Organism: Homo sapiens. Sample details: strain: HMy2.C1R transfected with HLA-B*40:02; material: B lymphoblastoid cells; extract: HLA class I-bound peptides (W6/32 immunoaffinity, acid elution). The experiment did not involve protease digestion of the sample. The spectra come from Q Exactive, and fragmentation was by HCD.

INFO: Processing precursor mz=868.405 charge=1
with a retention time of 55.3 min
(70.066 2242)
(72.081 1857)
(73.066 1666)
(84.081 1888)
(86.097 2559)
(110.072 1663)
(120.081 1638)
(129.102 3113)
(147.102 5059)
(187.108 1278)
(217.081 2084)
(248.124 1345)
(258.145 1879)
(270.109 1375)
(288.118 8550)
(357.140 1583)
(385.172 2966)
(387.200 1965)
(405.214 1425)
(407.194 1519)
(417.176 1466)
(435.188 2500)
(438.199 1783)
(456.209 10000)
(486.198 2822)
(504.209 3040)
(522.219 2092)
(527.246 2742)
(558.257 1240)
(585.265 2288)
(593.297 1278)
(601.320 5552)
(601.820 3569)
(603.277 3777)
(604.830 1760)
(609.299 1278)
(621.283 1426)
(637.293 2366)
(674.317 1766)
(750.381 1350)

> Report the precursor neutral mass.
867.398 Da, from (m/z − 1.00728) × 1.

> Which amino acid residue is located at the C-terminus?
Residue: alanine (A).

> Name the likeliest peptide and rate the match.
SEAFSVASA (confidence 0.99)

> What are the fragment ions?
immonium V = 72.081 | immonium F = 120.081 | b2 = 217.081 | y3 = 248.124 | int. SVA = 258.145 | b3 = 288.118 | int. AFSV = 405.214 | a4 = 407.194 | b4-H2O = 417.176 | b4 = 435.188 | b5-H2O = 504.209 | b5 = 522.219 | b6-H2O = 603.277 | b6 = 621.283 | b7-H2O = 674.317

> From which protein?
Dolichyl-diphosphooligosaccharide--protein glycosyltransferase subunit 2 (RPN2, P04844), residues 250 to 258.

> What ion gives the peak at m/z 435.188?
At m/z 435.188: b4, corresponding to the first 4 residues (SEAF), charge 1+.

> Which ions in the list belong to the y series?
y3.

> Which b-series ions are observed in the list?
b2, b3, b4, b5 and b6.